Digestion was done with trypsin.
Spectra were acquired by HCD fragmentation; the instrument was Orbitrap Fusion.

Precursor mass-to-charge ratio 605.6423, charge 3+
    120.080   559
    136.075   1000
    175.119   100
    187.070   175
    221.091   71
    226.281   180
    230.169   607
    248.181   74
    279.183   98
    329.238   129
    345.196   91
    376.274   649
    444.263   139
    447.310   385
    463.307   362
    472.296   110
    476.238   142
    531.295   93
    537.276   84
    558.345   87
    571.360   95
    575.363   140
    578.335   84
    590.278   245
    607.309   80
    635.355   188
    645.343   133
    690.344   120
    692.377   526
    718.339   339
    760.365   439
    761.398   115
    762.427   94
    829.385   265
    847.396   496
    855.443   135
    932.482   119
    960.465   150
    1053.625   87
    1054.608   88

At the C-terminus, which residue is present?
It is lysine (K).

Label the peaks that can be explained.
376.274,y1
463.307,y2
578.335,y3
635.355,y4
692.377,y5
855.443,y6
329.238,b1
444.263,b2
531.295,b3
645.343,b4
760.365,b5
847.396,b6
829.385,b6-H2O
221.091,internal-YG
136.075,Imm-Y
230.169,whole tag

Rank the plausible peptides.
1. (tmt)-VDSNDSLYGGDSK(tmt)	0.99

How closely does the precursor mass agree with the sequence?
Calc. m/z 605.6439, error -2.7 ppm.